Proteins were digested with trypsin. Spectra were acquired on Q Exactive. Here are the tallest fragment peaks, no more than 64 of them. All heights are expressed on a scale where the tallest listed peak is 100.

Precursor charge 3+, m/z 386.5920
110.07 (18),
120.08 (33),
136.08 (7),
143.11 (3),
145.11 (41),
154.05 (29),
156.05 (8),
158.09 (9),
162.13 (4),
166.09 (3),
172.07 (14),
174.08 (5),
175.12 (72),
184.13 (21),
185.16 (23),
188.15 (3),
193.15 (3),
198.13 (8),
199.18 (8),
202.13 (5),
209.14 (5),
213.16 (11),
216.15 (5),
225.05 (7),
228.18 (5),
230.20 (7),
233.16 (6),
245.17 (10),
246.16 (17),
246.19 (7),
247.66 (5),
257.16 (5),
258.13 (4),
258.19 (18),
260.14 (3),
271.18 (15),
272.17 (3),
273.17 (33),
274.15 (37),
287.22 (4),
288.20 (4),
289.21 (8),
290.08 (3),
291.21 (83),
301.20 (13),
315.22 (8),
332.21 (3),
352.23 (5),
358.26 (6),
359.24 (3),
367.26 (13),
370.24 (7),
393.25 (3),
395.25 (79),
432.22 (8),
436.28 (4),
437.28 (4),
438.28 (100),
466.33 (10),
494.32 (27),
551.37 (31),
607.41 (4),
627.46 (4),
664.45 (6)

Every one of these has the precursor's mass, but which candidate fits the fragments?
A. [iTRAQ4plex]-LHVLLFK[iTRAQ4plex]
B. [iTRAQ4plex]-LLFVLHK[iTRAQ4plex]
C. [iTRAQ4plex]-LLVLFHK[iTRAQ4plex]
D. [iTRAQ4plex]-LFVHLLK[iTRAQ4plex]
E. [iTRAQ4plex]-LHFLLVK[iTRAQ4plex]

The answer is A. How many b and y ions does each candidate match? 10 for A, 2 for B, 2 for C, 2 for D and 4 for E.

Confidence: secure, 99%
Peak assignments:
110.07,imm(H)
120.08,imm(F)
145.11,tag ion
185.16,int. VL-CO
198.13,b2++
213.16,int. VL
230.20,a1
247.66,b3++
258.19,b1
291.21,y1
367.26,a2
395.25,b2
438.28,y2
466.33,a3
494.32,b3
551.37,y3
607.41,b4
664.45,y4